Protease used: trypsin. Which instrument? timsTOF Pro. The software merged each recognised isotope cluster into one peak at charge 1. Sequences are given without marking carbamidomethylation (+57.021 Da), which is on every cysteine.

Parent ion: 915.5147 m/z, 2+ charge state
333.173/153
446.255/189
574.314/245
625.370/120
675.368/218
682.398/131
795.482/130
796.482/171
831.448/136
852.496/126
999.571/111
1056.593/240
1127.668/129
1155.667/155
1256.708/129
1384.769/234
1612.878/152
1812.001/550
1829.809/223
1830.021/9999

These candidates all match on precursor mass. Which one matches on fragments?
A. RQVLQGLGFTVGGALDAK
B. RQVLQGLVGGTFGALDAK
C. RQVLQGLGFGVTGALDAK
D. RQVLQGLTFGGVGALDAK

RQVLQGLGFGVTGALDAK, candidate C.

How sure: near certain
Annotation:
precursor 1830.021
y(6) 574.314
b(10) 1056.593
b(14) 1384.769
y(7) 675.368
y(4) 446.255
b(11) 1155.667
y(3) 333.173
b(16) 1612.878
y(9) 831.448
b(6) 682.398
b(7) 795.482
b(12) 1256.708
a(11) 1127.668
b(8) 852.496
b(5) 625.370
b(9) 999.571